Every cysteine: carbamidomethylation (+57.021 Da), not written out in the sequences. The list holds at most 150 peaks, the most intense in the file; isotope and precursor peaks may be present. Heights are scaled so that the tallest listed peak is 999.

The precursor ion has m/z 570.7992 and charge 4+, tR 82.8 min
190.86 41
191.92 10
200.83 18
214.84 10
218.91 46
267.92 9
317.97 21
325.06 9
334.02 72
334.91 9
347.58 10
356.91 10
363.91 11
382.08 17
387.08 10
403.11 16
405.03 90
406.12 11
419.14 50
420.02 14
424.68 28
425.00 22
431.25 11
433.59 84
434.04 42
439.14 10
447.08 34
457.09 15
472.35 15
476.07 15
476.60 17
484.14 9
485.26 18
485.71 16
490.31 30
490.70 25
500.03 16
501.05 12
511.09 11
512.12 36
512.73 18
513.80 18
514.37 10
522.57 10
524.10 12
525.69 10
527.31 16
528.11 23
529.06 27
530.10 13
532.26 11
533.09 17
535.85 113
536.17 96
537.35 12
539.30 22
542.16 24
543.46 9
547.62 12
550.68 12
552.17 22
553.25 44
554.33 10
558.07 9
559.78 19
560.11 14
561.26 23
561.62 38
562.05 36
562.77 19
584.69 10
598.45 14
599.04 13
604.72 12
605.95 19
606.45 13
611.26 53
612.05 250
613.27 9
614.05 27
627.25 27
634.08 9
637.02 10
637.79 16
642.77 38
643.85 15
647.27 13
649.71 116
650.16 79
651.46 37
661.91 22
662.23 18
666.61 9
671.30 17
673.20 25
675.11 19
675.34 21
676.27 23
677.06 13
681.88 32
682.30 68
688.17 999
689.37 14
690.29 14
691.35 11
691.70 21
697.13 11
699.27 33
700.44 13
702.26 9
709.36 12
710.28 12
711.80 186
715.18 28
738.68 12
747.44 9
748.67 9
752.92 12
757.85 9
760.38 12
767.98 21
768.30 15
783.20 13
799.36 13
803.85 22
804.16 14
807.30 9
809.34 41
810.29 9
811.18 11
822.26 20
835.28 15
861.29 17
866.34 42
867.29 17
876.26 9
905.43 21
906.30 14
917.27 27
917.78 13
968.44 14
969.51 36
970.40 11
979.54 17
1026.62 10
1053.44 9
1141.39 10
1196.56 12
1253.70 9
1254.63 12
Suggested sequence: FADILDAHGITFIGPTADHIR
ID confidence: 0.99
Mods: none; Molecular formula: C104H158N28O30; Calculated monoisotopic mass: 2279.1699 Da; Precursor mass error: -1.0 ppm; Cleavages seen: 10 of 20; Stretches of unproven order: L5-D6, H8-F12, P15-T16, A17-R21
Interpreted peaks: y19+++ at 688.17, y17+++ at 612.05, y20+++ at 711.80, y18+++ at 649.71, y15+++ at 535.85, y7++ at 405.03, y8++ or b8-H2O++ at 433.59, b3 at 334.02, y5 at 611.26, a4 at 419.14, b2 at 218.91, y8 at 866.34, y7 at 809.34, b12++ at 651.46, b4 at 447.08, y9++ at 490.31, b5-H2O at 542.16, b6 at 675.34, y14++ at 767.98, y8 iso1 at 867.29, y7 iso1 at 810.29

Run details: The sample was prepared from Rhizobium cf. leguminosarum. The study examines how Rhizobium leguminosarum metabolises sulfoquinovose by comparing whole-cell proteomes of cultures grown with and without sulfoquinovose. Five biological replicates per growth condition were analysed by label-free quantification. Sample details: material: whole cell lysate; treatment: sulfoquinovose. Digest: trypsin. Instrument and fragmentation method: LTQ Orbitrap Elite, CID. Low-resolution MS/MS; allow 0.5 m/z on fragment masses.